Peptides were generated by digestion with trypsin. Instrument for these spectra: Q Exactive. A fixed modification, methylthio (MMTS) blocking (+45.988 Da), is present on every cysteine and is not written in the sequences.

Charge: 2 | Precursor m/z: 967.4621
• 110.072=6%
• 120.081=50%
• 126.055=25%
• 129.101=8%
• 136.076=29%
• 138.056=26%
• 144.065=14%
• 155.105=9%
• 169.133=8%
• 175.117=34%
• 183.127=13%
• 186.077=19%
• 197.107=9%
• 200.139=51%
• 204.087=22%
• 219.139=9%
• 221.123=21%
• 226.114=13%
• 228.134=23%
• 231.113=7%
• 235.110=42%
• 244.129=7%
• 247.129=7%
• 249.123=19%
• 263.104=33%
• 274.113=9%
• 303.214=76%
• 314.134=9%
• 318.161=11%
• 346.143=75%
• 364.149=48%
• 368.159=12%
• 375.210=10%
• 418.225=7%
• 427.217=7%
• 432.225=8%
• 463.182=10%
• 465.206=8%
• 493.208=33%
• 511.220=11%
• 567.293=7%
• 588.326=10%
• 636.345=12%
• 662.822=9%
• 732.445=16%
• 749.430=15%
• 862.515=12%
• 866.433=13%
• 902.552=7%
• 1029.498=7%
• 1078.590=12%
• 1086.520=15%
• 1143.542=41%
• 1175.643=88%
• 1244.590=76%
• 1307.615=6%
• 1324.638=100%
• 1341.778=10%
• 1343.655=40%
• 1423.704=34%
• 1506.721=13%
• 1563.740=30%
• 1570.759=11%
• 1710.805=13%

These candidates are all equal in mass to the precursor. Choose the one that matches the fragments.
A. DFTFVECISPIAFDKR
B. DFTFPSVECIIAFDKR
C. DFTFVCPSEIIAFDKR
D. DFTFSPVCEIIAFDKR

It is C, DFTFVCPSEIIAFDKR.

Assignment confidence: very high
Peak identities: [(175.117, "y1 +R"), (303.214, "y2 +K"), (636.345, "y5 +AFD"), (749.430, "y6 +I"), (862.515, "y7 +I"), (1078.590, "y9 +SE"), (1175.643, "y10 +P"), (588.326, "y10++"), (1324.638, "y11 +C"), (662.822, "y11++"), (1423.704, "y12 +V"), (1570.759, "y13 +F"), (263.104, "b2 +DF"), (364.149, "b3 +T"), (511.220, "b4 +F"), (1307.615, "y11-NH3"), (346.143, "b3-H2O"), (493.208, "b4-H2O"), (235.110, "a2"), (231.113, "FT-H2O internal"), (244.129, "DK internal"), (249.123, "FT internal"), (314.134, "PSE internal"), (427.217, "PSEI internal"), (120.081, "imm F")]